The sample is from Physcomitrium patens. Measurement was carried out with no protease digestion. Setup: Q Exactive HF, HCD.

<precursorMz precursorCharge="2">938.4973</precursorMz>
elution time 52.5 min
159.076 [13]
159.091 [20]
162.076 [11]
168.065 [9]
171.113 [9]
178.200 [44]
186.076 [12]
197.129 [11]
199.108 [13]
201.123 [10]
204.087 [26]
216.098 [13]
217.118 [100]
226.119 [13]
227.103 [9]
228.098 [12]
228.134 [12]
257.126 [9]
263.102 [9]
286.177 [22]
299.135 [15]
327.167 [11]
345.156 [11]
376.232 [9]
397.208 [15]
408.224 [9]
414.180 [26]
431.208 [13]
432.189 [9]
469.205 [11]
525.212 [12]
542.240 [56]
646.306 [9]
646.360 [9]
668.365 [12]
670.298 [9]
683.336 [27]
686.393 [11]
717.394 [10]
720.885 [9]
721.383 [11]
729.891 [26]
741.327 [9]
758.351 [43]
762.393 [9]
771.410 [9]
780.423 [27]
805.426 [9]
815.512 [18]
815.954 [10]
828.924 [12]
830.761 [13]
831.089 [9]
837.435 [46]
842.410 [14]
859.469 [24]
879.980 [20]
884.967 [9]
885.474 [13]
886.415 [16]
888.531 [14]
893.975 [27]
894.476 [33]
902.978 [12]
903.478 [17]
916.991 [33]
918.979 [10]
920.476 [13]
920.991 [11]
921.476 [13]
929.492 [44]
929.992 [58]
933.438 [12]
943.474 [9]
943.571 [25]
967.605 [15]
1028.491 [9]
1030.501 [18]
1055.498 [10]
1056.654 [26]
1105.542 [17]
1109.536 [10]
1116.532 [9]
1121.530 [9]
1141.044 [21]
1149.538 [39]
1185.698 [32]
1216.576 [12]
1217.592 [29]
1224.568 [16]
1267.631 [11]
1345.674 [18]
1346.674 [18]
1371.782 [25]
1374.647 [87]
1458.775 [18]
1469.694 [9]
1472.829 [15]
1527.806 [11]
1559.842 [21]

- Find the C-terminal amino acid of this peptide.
  Alanine, A.

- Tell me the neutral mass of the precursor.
  1874.980 Da, where the mass equals 2 times (m/z − 1.00728).

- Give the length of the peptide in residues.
  Its length is 17 residues.

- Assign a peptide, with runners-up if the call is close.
  1. ASSASTWELQRKLTNLA [very high]

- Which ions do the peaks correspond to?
  159.076 is b2 | 159.091 is immonium W | 228.098 is b3-H2O | 299.135 is b4-H2O | 686.393 is y11^2 | 720.885 is b13-H2O^2 | 721.383 is b13-NH3^2 | 729.891 is b13^2 | 771.410 is b14-H2O^2 | 780.423 is b14^2 | 815.512 is y7 | 815.954 is y14^2 | 828.924 is b15-NH3^2 | 837.435 is b15^2 | 859.469 is y15^2 | 884.967 is b16-H2O^2 | 885.474 is b16-NH3^2 | 893.975 is b16^2 | 894.476 is y16-NH3^2 | 902.978 is y16^2 | 903.478 is y16^2 M+1 | 929.492 is parent-H2O^2 | 929.992 is parent-NH3^2 | 933.438 is b9 | 943.571 is y8 | 1056.654 is y9 | 1185.698 is y10 | 1217.592 is b11 | 1345.674 is b12 | 1346.674 is b12 M+1 | 1371.782 is y11 | 1458.775 is b13 | 1472.829 is y12

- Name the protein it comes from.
  60S acidic ribosomal protein P3 (LOC112274673, A9TMJ4), residues 28 to 44.

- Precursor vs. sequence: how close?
  Theory gives m/z 938.4998; the error is then -2.7 ppm.